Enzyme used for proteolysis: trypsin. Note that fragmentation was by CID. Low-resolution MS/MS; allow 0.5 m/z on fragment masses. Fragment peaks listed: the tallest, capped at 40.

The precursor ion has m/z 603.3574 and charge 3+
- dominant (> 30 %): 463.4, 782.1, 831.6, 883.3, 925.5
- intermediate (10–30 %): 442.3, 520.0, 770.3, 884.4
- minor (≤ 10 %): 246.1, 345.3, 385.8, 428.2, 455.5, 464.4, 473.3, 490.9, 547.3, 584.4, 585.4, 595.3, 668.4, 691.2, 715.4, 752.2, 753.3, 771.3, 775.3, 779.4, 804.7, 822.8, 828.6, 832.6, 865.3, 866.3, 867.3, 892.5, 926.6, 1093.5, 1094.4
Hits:
#1 ISNINDILPLLEQVVK (confidence 99%)
Modified residues: none | Precursor error: +2.7 ppm | Backbone bonds with an ion: 9 of 15 | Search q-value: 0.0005 | Source protein: Chaperonin GroEL (groEL, A0A1M5YVS5) | Organism: Butyrivibrio fibrisolvens | Measured neutral mass: 1807.050 Da
Peak identities: 246.1 y2 | 345.3 y3 | 473.3 y4 | 715.4 y6 | 828.6 y7 | 925.5 y8 | 463.4 y8(2+) | 520.0 y9(2+) | 428.2 b4 | 770.3 b7 | 883.3 b8 | 442.3 b8(2+) | 490.9 b9(2+) | 1093.5 b10 | 547.3 b10(2+) | 668.4 b12(2+) | 782.1 b14(2+) | 831.6 b15(2+) | 584.4 y5-H2O | 753.3 b7-NH3 | 866.3 b8-NH3 | 585.4 y5-H2O+i | 771.3 b7+i | 867.3 b8-NH3+i | 884.4 b8+i | 926.6 y8+i | 1094.4 b10+i